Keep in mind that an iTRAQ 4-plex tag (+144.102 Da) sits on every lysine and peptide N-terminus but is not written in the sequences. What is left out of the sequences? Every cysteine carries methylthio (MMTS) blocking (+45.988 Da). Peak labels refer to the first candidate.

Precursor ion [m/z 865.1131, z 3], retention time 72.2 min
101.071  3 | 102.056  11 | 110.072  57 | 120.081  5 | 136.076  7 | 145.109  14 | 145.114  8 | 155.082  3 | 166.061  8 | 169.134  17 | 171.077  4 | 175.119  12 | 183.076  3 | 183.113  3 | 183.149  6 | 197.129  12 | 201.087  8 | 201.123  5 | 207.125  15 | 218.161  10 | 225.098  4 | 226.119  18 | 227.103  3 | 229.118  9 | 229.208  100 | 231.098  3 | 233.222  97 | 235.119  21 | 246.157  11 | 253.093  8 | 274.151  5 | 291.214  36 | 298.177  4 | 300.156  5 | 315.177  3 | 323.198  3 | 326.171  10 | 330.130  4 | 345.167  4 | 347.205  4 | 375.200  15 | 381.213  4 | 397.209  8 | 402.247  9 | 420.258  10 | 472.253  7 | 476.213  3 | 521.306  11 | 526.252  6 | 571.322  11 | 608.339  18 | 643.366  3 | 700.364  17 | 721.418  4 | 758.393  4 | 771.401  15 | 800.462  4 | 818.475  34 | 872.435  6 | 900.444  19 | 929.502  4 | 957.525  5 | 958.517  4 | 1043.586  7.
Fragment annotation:
y1: 291.214
y2: 420.258
y3: 521.306
y4: 608.339
y5: 721.418
y6: 818.475
y8: 1043.586
b1: 246.157
b2: 375.200
b3: 472.253
b4: 571.322
b5: 700.364
b6: 771.401
b7: 900.444
y2-H2O: 402.247
y6-H2O: 800.462
y7-NH3: 929.502
a1: 218.161
a2: 347.205
internal-PLS: 298.177
internal-VEA: 300.156
internal-EPV: 326.171
internal-EAE: 330.130
internal-PVEA: 397.209
internal-PVEAE: 526.252
Q immonium: 101.071
E immonium: 102.056
H immonium: 110.072
intact tag: 145.109
Putative peptide: TEPVEAEVESTPHPQPLSTEK 99%
Precursor mass error: +0.5 ppm | Explained intensity: 46% | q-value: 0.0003 | Species: Mus musculus | Observed mass: 2592.317 Da

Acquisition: The analysed material came from Mus musculus. Conditions of this sample: strain: 129S1 background; material: striatal synaptosomes; itraq channels: wild type and Igf2 enhancer knockout striatum pools. Digestion of the proteins employed trypsin. The instrument was Q Exactive.